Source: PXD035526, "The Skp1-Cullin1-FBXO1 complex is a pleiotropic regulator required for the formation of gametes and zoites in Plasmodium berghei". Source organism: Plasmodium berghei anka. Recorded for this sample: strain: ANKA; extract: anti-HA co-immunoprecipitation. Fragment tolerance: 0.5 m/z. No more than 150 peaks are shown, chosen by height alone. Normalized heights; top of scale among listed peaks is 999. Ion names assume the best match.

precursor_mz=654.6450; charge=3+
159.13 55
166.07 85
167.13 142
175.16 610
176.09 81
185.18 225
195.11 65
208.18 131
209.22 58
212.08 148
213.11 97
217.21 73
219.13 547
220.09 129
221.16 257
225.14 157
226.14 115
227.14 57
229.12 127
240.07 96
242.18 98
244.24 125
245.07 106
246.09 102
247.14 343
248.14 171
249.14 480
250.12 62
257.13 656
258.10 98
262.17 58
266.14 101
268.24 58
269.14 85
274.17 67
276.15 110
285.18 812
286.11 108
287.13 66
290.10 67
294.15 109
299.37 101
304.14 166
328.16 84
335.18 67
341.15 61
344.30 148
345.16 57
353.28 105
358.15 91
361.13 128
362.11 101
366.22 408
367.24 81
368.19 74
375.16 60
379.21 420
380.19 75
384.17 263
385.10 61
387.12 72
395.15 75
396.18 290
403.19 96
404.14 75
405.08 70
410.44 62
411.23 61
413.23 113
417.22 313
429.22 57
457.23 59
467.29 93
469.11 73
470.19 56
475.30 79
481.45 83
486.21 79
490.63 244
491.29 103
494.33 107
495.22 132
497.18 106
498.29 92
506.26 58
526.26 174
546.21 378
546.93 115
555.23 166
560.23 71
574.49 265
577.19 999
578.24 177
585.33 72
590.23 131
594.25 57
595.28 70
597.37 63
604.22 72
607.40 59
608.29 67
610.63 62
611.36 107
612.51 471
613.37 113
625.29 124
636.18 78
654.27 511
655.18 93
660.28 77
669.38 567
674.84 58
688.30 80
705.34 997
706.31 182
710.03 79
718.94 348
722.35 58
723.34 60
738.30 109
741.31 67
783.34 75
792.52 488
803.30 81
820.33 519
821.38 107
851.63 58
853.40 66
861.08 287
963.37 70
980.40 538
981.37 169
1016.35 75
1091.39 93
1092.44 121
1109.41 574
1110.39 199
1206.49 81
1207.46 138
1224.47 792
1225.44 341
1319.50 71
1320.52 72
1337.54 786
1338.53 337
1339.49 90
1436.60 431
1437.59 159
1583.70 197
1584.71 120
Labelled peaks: 175.16 -> y1, 242.18 -> b2, 304.14 -> y2, 353.28 -> y5^2+, 361.13 -> b3-H2O, 379.21 -> b3, 380.19 -> b3 13C, 417.22 -> y3, 490.63 -> y7^2+, 526.26 -> b4, 555.23 -> y8^2+, 560.23 -> y4-NH3, 574.49 -> y13^3+, 577.19 -> y4, 578.24 -> y4 13C, 597.37 -> a5, 607.40 -> b5-H2O, 608.29 -> b5-NH3, 612.51 -> y9^2+, 625.29 -> b5, 660.28 -> y10-H2O^2+, 669.38 -> y10^2+, 688.30 -> y5-NH3, 705.34 -> y5, 706.31 -> y5 13C, 718.94 -> y11^2+, 738.30 -> b6, 783.34 -> y12-H2O^2+, 792.52 -> y12^2+, 803.30 -> y6-NH3, 820.33 -> y6, 821.38 -> y6 13C, 853.40 -> b7, 861.08 -> y13^2+, 963.37 -> y7-NH3, 980.40 -> y7, 981.37 -> y7 13C, 1091.39 -> y8-H2O, 1092.44 -> y8-NH3, 1109.41 -> y8, 1110.39 -> y8 13C, 1206.49 -> y9-H2O, 1207.46 -> y9-NH3, 1224.47 -> y9, 1225.44 -> y9 13C, 1319.50 -> y10-H2O, 1320.52 -> y10-NH3, 1337.54 -> y10, 1338.53 -> y10 13C, 1436.60 -> y11, 1437.59 -> y11 13C, 1583.70 -> y12, 1584.71 -> y12 13C
Hits:
  IQHFVLDEC(cam)DKC(cam)LER - 99%
Error: -0.2 ppm
Share of listed intensity explained: 53%
Bond coverage: 13 of 14
Measured neutral mass: 1960.913 Da
Stretches of unproven order: I1-Q2